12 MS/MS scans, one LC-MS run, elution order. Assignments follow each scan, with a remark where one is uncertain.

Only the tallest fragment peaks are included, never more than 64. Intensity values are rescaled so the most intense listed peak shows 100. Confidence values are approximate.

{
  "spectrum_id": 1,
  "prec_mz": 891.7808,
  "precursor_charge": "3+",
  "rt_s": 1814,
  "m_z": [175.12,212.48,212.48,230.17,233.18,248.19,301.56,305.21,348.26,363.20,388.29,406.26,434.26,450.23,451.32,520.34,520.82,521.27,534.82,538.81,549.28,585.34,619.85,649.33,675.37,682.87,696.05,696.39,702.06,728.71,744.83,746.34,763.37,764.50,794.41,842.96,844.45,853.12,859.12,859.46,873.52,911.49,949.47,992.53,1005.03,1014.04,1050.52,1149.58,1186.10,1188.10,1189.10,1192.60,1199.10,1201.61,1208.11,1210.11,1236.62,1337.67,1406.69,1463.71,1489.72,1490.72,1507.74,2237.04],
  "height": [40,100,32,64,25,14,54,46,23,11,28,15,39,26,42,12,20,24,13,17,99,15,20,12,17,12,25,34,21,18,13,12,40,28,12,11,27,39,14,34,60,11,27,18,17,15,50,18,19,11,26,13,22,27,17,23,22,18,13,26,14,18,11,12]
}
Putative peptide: (+304.21)-EDSK(+304.21)TS(+79.97)TSVTSVNQASTSR
Match probability: 95%
Close rivals: none
Assigned peaks:
m/z 549.28: b2
m/z 1050.52: y10
m/z 305.21: tag ion
m/z 175.12: y1
m/z 763.37: y7
m/z 434.26: b1
m/z 859.46: parent-H3PO4+++ M+1
m/z 949.47: y9
m/z 450.23: y4
m/z 521.27: y5
m/z 1236.62: y12
m/z 619.85: b6-H3PO4++
m/z 1337.67: y13
m/z 1149.58: y11
m/z 406.26: a1
m/z 1014.04: y17-H3PO4++
m/z 585.34: b5++
m/z 859.12: parent-H3PO4+++
m/z 1406.69: y14-H3PO4
m/z 534.82: b4++
m/z 649.33: y6
m/z 746.34: y7-NH3
m/z 363.20: y3

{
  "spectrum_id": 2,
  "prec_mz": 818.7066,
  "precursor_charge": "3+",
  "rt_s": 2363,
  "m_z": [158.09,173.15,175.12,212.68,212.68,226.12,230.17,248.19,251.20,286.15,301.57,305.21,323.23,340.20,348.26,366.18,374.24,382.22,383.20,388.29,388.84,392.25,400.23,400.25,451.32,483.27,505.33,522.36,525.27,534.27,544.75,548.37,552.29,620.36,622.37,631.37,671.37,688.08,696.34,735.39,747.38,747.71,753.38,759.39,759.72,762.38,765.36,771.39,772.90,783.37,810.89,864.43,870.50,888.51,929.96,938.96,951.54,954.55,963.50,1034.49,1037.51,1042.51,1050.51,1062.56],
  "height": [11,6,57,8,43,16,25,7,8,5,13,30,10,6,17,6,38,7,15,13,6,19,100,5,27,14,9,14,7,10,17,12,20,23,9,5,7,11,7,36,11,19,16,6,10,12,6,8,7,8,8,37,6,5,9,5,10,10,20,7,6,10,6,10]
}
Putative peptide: (+304.21)-SIDDEVVEQRS(+79.97)GSST(+79.97)PQR
Match probability: 60%
Close rivals: (+304.21)-SIDDEVVEQRSGSS(+79.97)T(+79.97)PQR (confidence 15%); (+304.21)-SIDDEVVEQRSGS(+79.97)ST(+79.97)PQR (confidence 10%)
Too few site-determining ions to place the modification firmly.
Assigned peaks, taking the likeliest candidate:
m/z 400.23: y3
m/z 175.12: y1
m/z 864.43: b5
m/z 735.39: b4
m/z 305.21: tag ion
m/z 620.36: b3
m/z 963.50: b6
m/z 392.25: b1
m/z 383.20: y3-NH3
m/z 483.27: y4-H3PO4
m/z 158.09: y1-NH3
m/z 1062.56: b7
m/z 505.33: b2
m/z 382.22: y3-H2O
m/z 772.90: b11-H3PO4++
m/z 286.15: y2-NH3

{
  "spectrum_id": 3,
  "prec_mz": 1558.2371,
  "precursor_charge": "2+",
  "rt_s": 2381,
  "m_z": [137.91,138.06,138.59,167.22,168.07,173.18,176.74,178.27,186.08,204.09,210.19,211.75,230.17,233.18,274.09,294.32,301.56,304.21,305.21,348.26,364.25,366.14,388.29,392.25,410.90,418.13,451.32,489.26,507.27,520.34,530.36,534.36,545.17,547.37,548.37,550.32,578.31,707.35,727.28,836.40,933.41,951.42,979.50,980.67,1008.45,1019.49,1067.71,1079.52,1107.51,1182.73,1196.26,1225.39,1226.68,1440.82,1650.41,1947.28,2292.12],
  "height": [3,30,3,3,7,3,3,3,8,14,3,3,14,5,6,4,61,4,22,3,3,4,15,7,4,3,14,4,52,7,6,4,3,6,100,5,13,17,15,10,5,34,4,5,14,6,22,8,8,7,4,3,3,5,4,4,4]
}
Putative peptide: (+304.21)-SDAEEDGVT(+79.97)GSQDEEDSK(+304.21)PK(+304.21)
Match probability: 45%
Close rivals: (+304.21)-SDAEEDGVTGS(+79.97)QDEEDSK(+304.21)PK(+304.21) (confidence 40%)
Too few site-determining ions to place the modification firmly.
Assigned peaks, taking the likeliest candidate:
m/z 548.37: y2
m/z 507.27: b2
m/z 951.42: b6
m/z 1067.71: y4
m/z 305.21: tag ion
m/z 707.35: b4
m/z 451.32: y1
m/z 1008.45: b7
m/z 578.31: b3
m/z 836.40: b5
m/z 1107.51: b8
m/z 1079.52: a8
m/z 1182.73: y5
m/z 520.34: int(SK(+304.21))
m/z 392.25: b1
m/z 530.36: y2-H2O
m/z 980.67: y3
m/z 933.41: b6-H2O
m/z 1440.82: y7
m/z 550.32: a3
m/z 489.26: b2-H2O
m/z 364.25: a1

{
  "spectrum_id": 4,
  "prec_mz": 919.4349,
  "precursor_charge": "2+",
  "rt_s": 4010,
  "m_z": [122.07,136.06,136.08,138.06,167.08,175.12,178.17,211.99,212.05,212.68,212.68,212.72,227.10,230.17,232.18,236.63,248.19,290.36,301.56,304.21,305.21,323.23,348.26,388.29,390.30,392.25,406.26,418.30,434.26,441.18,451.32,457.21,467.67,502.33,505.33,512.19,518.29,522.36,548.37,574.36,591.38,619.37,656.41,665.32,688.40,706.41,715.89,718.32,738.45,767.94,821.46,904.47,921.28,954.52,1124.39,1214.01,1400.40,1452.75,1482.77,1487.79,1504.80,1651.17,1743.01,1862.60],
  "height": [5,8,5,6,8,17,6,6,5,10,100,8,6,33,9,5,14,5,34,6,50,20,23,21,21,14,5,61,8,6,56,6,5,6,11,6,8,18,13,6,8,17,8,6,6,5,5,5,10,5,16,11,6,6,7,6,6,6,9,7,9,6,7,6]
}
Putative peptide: (+304.21)-ISNSS(+79.97)EFS(+79.97)AK(+304.21)
Match probability: 55%
Close rivals: (+304.21)-ISNS(+79.97)SEFS(+79.97)AK(+304.21) (confidence 40%)
Too few site-determining ions to place the modification firmly.
Assigned peaks, taking the likeliest candidate:
m/z 418.30: b1
m/z 451.32: y1
m/z 305.21: tag ion
m/z 390.30: a1
m/z 522.36: y2
m/z 619.37: b3
m/z 904.47: b6-H3PO4
m/z 505.33: b2
m/z 738.45: y4-H3PO4
m/z 591.38: a3
m/z 688.40: b4-H2O
m/z 706.41: b4

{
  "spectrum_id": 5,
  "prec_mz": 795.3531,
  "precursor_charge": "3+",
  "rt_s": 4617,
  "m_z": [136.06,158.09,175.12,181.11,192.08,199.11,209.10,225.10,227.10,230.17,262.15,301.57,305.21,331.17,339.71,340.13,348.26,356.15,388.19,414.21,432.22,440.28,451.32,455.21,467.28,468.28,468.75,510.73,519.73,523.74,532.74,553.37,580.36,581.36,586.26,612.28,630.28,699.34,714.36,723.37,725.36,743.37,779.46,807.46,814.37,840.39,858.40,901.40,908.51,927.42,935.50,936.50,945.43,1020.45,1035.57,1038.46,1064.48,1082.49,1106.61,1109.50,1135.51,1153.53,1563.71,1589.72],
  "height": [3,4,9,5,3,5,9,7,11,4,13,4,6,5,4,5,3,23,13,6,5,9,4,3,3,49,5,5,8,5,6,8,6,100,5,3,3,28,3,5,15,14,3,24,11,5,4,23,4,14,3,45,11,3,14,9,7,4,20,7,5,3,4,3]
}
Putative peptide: (+304.21)-YLPEEVAHSDIS(+79.97)ETS(+79.97)SR
Match probability: 45%
Close rivals: (+304.21)-YLPEEVAHS(+79.97)DISETS(+79.97)SR (confidence 40%)
Too few site-determining ions to place the modification firmly.
Assigned peaks, taking the likeliest candidate:
m/z 581.36: b2
m/z 468.28: b1
m/z 936.50: b5
m/z 807.46: b4
m/z 356.15: int(PEE)
m/z 1106.61: b7
m/z 1035.57: b6
m/z 262.15: y2
m/z 227.10: int(PE)
m/z 209.10: int(AH)
m/z 440.28: a1
m/z 175.12: y1
m/z 553.37: a2
m/z 225.10: int(HS)
m/z 305.21: tag ion
m/z 432.22: y4-H3PO4
m/z 340.13: int(HSD)
m/z 331.17: y3-H3PO4
m/z 181.11: int(AH-CO)
m/z 723.37: b10++
m/z 199.11: int(PE-CO)
m/z 908.51: a5
m/z 158.09: y1-NH3
m/z 455.21: int(PEEV)
m/z 714.36: b10-H2O++
m/z 779.46: a4

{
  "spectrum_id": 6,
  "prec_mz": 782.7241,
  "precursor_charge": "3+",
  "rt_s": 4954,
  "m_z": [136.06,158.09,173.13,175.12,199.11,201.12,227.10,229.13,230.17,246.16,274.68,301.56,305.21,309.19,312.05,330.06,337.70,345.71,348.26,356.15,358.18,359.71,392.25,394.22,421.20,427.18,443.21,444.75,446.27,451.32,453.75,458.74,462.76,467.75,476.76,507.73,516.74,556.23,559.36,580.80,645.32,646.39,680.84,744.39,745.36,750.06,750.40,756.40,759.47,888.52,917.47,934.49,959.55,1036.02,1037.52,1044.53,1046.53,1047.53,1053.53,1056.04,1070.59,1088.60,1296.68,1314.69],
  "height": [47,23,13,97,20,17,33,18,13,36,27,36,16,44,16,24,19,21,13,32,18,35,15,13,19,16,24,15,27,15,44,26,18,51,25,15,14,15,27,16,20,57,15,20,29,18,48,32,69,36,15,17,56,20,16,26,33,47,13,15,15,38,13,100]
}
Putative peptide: (+304.21)-SRS(+79.97)TSEPEEAELSLSLAR
Match probability: 95%
Close rivals: none
Assigned peaks:
m/z 1314.69: y12
m/z 175.12: y1
m/z 759.47: y7
m/z 646.39: y6
m/z 959.55: y9
m/z 467.75: b6-H3PO4++
m/z 750.40: parent-H3PO4+++ M+1
m/z 309.19: b3-H3PO4++
m/z 1088.60: y10
m/z 888.52: y8
m/z 246.16: y2
m/z 359.71: b4-H3PO4++
m/z 227.10: int(EP)
m/z 356.15: int(EPE)
m/z 745.36: b11-H3PO4++
m/z 274.68: b2++
m/z 559.36: y5
m/z 446.27: y4
m/z 443.21: b5-H2O++
m/z 158.09: y1-NH3
m/z 645.32: b9-H3PO4++
m/z 199.11: int(EP-CO)
m/z 750.06: parent-H3PO4+++
m/z 229.13: y2-NH3
m/z 358.18: b3++
m/z 201.12: int(LS)
m/z 934.49: b6-H3PO4
m/z 580.80: b8-H3PO4++
m/z 305.21: tag ion
m/z 427.18: int(PEEA)
m/z 556.23: int(PEEAE)
m/z 392.25: b1
m/z 507.73: b6-H2O++
m/z 680.84: b10-H3PO4++
m/z 1070.59: y10-H2O
m/z 516.74: b6++
m/z 173.13: int(LS-CO)
m/z 1296.68: y12-H2O

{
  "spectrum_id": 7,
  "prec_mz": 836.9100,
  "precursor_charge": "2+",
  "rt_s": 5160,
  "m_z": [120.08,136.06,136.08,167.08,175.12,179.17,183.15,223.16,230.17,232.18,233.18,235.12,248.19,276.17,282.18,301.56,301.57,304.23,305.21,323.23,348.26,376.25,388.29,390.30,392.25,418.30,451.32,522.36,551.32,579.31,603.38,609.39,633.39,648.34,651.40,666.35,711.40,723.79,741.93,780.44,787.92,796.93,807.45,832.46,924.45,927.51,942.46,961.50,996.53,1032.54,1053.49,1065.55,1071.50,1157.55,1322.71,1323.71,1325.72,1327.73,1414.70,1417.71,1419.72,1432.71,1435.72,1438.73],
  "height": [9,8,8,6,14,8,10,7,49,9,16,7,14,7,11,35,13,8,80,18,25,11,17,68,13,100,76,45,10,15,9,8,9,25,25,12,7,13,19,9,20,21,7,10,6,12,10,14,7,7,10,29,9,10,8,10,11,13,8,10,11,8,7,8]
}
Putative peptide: [+304.2071]-IC[+58.0055]S[+79.9663]FEEAK[+304.2071]
Match probability: 90%
Close rivals: none
Assigned peaks:
m/z 418.30: b1
m/z 305.21: tag ion
m/z 451.32: y1
m/z 390.30: a1
m/z 522.36: y2
m/z 648.34: b3-H3PO4
m/z 651.40: y3
m/z 787.92: parent-H3PO4++
m/z 579.31: b2
m/z 927.51: y5
m/z 1157.55: y7-H3PO4
m/z 1053.49: b6-H3PO4
m/z 551.32: a2
m/z 120.08: Imm-F
m/z 633.39: y3-H2O
m/z 780.44: y4
m/z 996.53: y6-H3PO4
m/z 924.45: b5-H3PO4

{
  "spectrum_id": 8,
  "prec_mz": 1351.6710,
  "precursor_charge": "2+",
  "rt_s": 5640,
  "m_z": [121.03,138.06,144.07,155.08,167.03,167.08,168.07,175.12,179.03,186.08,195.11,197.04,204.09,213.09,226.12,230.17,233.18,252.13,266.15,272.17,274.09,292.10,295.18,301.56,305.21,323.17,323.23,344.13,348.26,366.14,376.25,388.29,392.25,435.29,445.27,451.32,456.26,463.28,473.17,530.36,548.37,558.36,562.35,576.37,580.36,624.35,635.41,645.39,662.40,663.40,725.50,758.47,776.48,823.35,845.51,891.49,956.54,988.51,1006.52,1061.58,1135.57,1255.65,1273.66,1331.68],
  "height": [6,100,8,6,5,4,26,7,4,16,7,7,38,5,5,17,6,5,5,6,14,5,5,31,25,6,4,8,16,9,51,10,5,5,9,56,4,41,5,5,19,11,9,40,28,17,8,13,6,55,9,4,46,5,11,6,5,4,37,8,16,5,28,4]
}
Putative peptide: (+304.21)-ASLSPMDEPVPDSES(+79.97)PVEK(+304.21)
Match probability: 85%
Close rivals: none
Assigned peaks:
m/z 451.32: y1
m/z 663.40: b4
m/z 376.25: b1
m/z 776.48: y4
m/z 463.28: b2
m/z 576.37: b3
m/z 1006.52: b7
m/z 580.36: y2
m/z 1273.66: y9-H3PO4
m/z 305.21: tag ion
m/z 548.37: a3
m/z 348.26: a1
m/z 1135.57: b8
m/z 645.39: b4-H2O
m/z 558.36: b3-H2O
m/z 845.51: y5-H3PO4
m/z 445.27: b2-H2O
m/z 562.35: y2-H2O
m/z 635.41: a4
m/z 1061.58: y7-H3PO4
m/z 344.13: int(PMD)
m/z 662.40: y3-NH3
m/z 891.49: b6
m/z 435.29: a2
m/z 213.09: int(PD)
m/z 473.17: int(PMDE)
m/z 1331.68: b10
m/z 988.51: b7-H2O
m/z 758.47: y4-H2O

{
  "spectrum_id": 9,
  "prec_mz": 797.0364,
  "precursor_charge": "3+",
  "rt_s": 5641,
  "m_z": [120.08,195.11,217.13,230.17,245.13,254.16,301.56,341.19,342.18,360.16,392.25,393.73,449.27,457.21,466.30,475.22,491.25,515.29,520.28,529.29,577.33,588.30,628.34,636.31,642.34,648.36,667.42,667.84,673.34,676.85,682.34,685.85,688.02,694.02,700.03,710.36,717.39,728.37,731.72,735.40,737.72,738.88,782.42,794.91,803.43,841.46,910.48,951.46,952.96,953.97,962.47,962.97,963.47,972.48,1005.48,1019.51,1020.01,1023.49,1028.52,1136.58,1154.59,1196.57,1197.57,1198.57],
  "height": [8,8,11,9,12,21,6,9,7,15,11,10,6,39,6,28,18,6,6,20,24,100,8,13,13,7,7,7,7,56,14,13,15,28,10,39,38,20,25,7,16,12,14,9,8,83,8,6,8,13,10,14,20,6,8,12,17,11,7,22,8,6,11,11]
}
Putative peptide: (+304.21)-SGQAS(+79.97)PSRPES(+79.97)PRPPFDL
Match probability: 80%
Close rivals: (+304.21)-SGQASPS(+79.97)RPES(+79.97)PRPPFDL (confidence 20%)
Too few site-determining ions to place the modification firmly.
Assigned peaks, taking the likeliest candidate:
m/z 588.30: y5
m/z 841.46: y7
m/z 457.21: int(PPFD)
m/z 710.36: int(PRPPFD)
m/z 717.39: b5-H3PO4
m/z 577.33: b3
m/z 1136.58: y10-H3PO4
m/z 529.29: b8-H3PO4++
m/z 491.25: y4
m/z 360.16: int(PFD)
m/z 642.34: b10-H3PO4++
m/z 738.88: y13-H3PO4++
m/z 392.25: b1
m/z 341.19: int(PSR)
m/z 120.08: Imm-F
m/z 910.48: y8-H3PO4
m/z 648.36: b4
m/z 342.18: int(PPF)
m/z 449.27: b2

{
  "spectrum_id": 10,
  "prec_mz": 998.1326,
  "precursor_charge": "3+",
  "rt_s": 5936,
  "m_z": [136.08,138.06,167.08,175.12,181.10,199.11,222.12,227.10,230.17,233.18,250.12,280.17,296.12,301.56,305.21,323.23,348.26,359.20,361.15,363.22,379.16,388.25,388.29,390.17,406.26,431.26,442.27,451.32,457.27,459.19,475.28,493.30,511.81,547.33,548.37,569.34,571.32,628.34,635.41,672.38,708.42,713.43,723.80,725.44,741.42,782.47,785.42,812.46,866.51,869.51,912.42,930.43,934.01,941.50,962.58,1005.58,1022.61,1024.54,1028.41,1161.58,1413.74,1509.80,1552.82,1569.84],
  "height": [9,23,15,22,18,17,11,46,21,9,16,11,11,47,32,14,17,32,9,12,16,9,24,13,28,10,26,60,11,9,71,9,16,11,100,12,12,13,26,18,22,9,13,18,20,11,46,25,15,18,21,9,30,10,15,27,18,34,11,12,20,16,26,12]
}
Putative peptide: [+304.2071]-TS[+79.9663]PC[+58.0055]QS[+79.9663]PTVPEYSAPSLPIRPSR
Match probability: 90%
Close rivals: none
Assigned peaks:
m/z 475.28: b2-H3PO4
m/z 785.42: y14++
m/z 359.20: y3
m/z 305.21: tag ion
m/z 934.01: y17++
m/z 406.26: b1
m/z 1005.58: y9-NH3
m/z 1552.82: y14-NH3
m/z 708.42: y6-NH3
m/z 175.12: y1
m/z 725.44: y6
m/z 1022.61: y9
m/z 672.38: y12++
m/z 511.81: y9++
m/z 390.17: int(PEY)
m/z 1161.58: y21-H3PO4++
m/z 1569.84: y14
m/z 363.22: y6++
m/z 1028.41: b6-H3PO4
m/z 547.33: y10++
m/z 136.08: Imm-Y

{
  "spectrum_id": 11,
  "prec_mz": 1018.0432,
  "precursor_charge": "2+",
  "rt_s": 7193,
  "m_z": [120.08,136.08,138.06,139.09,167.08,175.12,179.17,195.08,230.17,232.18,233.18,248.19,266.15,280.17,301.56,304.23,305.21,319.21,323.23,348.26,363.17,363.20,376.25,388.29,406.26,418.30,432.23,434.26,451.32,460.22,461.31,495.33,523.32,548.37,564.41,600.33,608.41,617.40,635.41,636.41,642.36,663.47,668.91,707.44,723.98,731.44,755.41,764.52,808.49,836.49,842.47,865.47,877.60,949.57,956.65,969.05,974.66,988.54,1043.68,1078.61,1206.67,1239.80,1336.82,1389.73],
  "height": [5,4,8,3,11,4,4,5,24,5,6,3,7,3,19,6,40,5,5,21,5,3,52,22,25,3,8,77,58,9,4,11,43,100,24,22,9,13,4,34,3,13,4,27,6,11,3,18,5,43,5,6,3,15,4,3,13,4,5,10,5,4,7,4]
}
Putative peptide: (+304.21)-AFLAELEQNS(+79.97)PK(+304.21)
Match probability: 99%
Close rivals: none
Assigned peaks:
m/z 548.37: y2
m/z 451.32: y1
m/z 376.25: b1
m/z 523.32: b2
m/z 836.49: b5
m/z 305.21: tag ion
m/z 636.41: b3
m/z 707.44: b4
m/z 348.26: a1
m/z 949.57: b6
m/z 617.40: y3-H3PO4
m/z 495.33: a2
m/z 731.44: y4-H3PO4
m/z 1078.61: b7
m/z 608.41: a3
m/z 808.49: a5
m/z 1206.67: b8
m/z 120.08: Imm-F
m/z 988.54: y6-H3PO4
m/z 1389.73: b10-H3PO4
m/z 969.05: parent-H3PO4++

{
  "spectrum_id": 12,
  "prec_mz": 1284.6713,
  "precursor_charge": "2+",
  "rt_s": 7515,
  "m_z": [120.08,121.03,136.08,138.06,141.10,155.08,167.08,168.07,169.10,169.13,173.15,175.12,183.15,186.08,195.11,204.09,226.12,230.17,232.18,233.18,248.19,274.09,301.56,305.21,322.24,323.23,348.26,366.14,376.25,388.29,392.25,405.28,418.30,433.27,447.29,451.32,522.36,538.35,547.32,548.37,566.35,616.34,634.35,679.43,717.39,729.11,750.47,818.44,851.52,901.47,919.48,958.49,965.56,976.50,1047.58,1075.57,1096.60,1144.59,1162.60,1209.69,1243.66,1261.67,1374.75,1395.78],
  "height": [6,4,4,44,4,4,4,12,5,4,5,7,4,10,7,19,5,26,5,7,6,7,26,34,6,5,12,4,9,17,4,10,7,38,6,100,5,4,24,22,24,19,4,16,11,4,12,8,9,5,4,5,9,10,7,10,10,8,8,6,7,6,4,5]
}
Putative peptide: (+304.21)-QNS(+79.97)TTTGVSVIMNTALDK(+304.21)
Match probability: 50%
Close rivals: (+304.21)-QNST(+79.97)TTGVSVIMNTALDK(+304.21) (confidence 30%); (+304.21)-QNSTT(+79.97)TGVSVIMNTALDK(+304.21) (confidence 10%); (+304.21)-QNSTTT(+79.97)GVSVIMNTALDK(+304.21) (confidence 5%)
Too few site-determining ions to place the modification firmly.
Assigned peaks, taking the likeliest candidate:
m/z 451.32: y1
m/z 433.27: b1
m/z 305.21: tag ion
m/z 566.35: y2
m/z 547.32: b2
m/z 616.34: b3-H3PO4
m/z 679.43: y3
m/z 750.47: y4
m/z 717.39: b4-H3PO4
m/z 405.28: a1
m/z 1075.57: b8-H3PO4
m/z 1096.60: y7
m/z 976.50: b7-H3PO4
m/z 851.52: y5
m/z 965.56: y6
m/z 818.44: b5-H3PO4
m/z 1162.60: b9-H3PO4
m/z 1209.69: y8
m/z 1261.67: b10-H3PO4
m/z 1395.78: y10
m/z 1374.75: b11-H3PO4
m/z 919.48: b6-H3PO4

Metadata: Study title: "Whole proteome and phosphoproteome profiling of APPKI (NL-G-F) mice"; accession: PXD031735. The sample was obtained from Mus musculus. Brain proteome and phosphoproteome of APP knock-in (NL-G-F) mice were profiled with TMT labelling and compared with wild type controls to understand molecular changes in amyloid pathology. Sample conditions: material: brain. Protein cleavage by trypsin. The peptide ions were fragmented by HCD; the mass spectrometer was Q Exactive HF.